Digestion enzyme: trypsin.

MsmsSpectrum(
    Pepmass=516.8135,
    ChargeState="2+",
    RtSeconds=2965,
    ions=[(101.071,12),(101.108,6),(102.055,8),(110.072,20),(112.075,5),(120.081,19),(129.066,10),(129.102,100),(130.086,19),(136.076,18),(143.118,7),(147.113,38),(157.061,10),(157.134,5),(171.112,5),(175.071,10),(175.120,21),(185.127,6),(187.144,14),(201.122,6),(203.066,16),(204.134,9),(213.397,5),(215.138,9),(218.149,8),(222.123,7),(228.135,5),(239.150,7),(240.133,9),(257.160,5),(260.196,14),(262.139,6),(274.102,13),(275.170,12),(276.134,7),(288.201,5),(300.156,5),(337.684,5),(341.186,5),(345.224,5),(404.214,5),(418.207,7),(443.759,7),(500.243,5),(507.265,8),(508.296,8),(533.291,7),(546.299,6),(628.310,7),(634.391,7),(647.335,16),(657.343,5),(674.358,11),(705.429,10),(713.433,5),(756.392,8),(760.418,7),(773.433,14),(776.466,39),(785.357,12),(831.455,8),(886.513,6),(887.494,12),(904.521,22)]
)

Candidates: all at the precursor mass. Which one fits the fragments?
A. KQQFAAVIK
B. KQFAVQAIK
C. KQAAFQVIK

KQAAFQVIK, candidate C. Matched b and y ion counts: 10 for A, 8 for B and 13 for C.

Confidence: 99%
Peak annotations:
101.071	immonium Q
101.108	a1
120.081	immonium F
129.102	y1-H2O
130.086	y1-NH3
147.113	y1
239.150	b2-H2O
240.133	b2-NH3
257.160	b2
260.196	y2
337.684	b6++
418.207	int. QAAF
443.759	b8++
508.296	precursor-NH3++
546.299	b5
634.391	y5
674.358	b6
705.429	y6
773.433	b7
776.466	y7
886.513	b8
887.494	y8-NH3
904.521	y8
Apparently also in the isolation window: SDALNSAIDK, charge 2, m/z 517.26; its peaks: b2 203.066, y2 262.139, b3 274.102, y5 533.291, y6 647.335, y7 760.418, y8 831.455